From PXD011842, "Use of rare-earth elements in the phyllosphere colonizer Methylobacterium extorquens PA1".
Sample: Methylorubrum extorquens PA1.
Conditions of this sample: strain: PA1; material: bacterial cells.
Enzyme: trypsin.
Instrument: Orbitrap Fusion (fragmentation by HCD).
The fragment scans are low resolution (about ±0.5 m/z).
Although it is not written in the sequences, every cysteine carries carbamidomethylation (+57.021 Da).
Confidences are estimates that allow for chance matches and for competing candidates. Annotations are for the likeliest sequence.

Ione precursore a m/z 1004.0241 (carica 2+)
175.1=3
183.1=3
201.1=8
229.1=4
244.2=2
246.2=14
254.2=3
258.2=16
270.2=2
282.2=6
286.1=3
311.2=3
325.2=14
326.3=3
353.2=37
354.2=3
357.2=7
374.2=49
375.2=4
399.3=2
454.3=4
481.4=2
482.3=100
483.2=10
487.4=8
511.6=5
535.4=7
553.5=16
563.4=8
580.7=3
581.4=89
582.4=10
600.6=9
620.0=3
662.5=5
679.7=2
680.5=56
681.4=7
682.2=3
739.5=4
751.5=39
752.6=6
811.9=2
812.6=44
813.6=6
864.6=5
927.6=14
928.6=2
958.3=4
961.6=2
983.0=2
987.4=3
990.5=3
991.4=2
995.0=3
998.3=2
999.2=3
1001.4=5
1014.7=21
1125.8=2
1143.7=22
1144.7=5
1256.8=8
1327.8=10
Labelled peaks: y1 +R 175.1 | y2 +A 246.2 | y4 +GA 374.2 | y5 +I 487.4 | y6 +L 600.6 | y8 +PD 812.6 | y9 +D 927.6 | y10 +S 1014.7 | y11 +E 1143.7 | y12 +L 1256.8 | y13 +A 1327.8 | b3 +[-17.0265]-QLG 282.2 | b4 +A 353.2 | b5 +E 482.3 | b6 +V 581.4 | b7 +V 680.5 | b8 +A 751.5 | b9 +L 864.6 | y4-NH3 357.2 | y11-H2O 1125.8 | b6-H2O 563.4 | b7-H2O 662.5 | a3 254.2 | a4 325.2 | a5 454.3 | a6 553.5 | b4 M+1 354.2 | y4 M+1 375.2 | b5 M+1 483.2 | b7 M+1 681.4 | b8 M+1 752.6 | y8 M+1 813.6 | y9 M+1 928.6 | y11 M+1 1144.7
Best match: [-17.0265]-QLGAEVVALESDPDLIGAAR 0.99
PTMs: cyclisation to pyroglutamate on the N-terminus; Molecular formula: C87H143N23O31; Error: +0.8 ppm; Explained intensity: 84%; Neutral mass: 2006.034 Da